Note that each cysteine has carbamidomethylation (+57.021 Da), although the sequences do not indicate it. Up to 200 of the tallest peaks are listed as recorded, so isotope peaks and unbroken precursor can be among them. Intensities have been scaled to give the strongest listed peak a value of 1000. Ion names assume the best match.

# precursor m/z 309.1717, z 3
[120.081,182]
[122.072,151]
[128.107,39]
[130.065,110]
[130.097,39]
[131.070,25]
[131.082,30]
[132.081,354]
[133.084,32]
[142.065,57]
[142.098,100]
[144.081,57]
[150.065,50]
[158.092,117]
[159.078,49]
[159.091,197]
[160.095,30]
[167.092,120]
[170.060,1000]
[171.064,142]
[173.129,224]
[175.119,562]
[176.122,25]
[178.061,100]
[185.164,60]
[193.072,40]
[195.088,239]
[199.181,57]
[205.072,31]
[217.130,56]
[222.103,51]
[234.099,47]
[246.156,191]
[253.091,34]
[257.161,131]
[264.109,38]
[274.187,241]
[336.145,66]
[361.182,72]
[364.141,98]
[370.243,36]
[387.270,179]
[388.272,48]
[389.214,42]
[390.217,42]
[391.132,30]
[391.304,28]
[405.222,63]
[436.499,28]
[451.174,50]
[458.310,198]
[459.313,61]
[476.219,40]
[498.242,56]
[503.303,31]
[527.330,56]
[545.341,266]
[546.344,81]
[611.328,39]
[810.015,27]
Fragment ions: 158.092 [y1-NH3+] | 159.091 [W immonium] | 160.095 [W immonium isotope] | 175.119 [y1+] | 176.122 [y1+ isotope] | 257.161 [y2-NH3+] | 274.187 [y2+] | 370.243 [y3-NH3+] | 387.270 [y3+] | 388.272 [y3+ isotope] | 458.310 [y4+] | 459.313 [y4+ isotope] | 527.330 [y5-H2O+] | 545.341 [y5+] | 546.344 [y5+ isotope]
Hits:
#1 WGHSAIVR	near certain
PTMs: none; Formula: C42H64N14O10; Precursor mass error: +0.3 ppm; Share of listed intensity explained: 34%; Bond coverage: 5 of 7; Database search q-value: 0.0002; Organism: Proteus mirabilis; Measured neutral mass: 924.493 Da; Order not shown by the fragments: W1-H3

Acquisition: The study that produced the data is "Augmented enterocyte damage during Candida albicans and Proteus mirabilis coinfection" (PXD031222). Organisms in this study: Candida albicans and Proteus mirabilis HI4320. Recorded for this sample: strain: HI4320; medium: KBM cell culture medium; treatment: none (unconditioned medium); time: 5 h. Digested with trypsin. MS used: Q Exactive HF.